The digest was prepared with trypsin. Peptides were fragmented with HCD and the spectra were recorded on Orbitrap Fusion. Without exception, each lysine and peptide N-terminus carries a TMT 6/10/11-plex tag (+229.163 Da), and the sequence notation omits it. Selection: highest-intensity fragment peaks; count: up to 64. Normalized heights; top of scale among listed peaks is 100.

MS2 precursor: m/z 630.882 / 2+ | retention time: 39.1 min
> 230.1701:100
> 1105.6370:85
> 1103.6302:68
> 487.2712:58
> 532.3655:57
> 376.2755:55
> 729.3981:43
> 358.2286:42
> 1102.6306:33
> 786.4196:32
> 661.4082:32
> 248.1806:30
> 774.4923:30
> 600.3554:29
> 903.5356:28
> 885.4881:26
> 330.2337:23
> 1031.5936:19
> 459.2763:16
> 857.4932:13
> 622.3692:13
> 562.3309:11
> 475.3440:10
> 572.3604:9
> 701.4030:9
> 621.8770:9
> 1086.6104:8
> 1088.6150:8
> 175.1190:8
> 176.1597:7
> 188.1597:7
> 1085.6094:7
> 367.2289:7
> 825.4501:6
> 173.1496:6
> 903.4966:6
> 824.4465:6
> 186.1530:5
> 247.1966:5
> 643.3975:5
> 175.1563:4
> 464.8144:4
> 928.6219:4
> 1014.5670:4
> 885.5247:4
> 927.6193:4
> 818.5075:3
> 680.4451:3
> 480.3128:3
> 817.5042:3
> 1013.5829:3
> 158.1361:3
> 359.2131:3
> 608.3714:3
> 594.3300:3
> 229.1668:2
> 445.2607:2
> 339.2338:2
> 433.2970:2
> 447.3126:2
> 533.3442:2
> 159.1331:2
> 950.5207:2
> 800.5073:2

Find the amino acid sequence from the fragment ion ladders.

A neutral mass of 1259.749 Da follows from the precursor at m/z 630.882 with charge 2+.

y ladder from the C-terminus, baseline water + proton = 19.018:
y1 376.2755: +357.2577 = K(+229.16)
y2 475.3440: +99.0685 = V
y3 532.3655: +57.0215 = G
y4 661.4082: +129.0427 = E
y5 774.4923: +113.0841 = L/I
y6 903.5356: +129.0433 = E
Mass difference, last y ion to MH+: 357.22 = Q with the terminal +229.16

b ladder, starting at 1.007 for a proton, read from the N-terminus:
b1 358.2286: +357.2213 = Q with the terminal +229.16
b2 487.2712: +129.0426 = E
b3 600.3554: +113.0842 = L/I
b4 729.3981: +129.0427 = E
b5 786.4196: +57.0215 = G
b6 885.4881: +99.0685 = V
From the last b ion to the whole peptide (MH+, less water): 357.26 = K(+229.16)

With a calculated mass of 1259.749 Da, QELEGVK is the matched peptide. These steps cannot tell L from I.

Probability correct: 0.99
Fragment matches: 230.1701 (tag ion); 487.2712 (b2); 532.3655 (y3); 376.2755 (y1); 729.3981 (b4); 358.2286 (b1); 786.4196 (b5); 661.4082 (y4); 774.4923 (y5); 600.3554 (b3); 903.5356 (y6); 885.4881 (b6); 330.2337 (a1); 459.2763 (a2); 857.4932 (a6); 622.3692 (parent-NH3²⁺); 475.3440 (y2); 572.3604 (a3); 701.4030 (a4); 621.8770 (parent-H2O²⁺); 643.3975 (y4-H2O); 885.5247 (y6-H2O)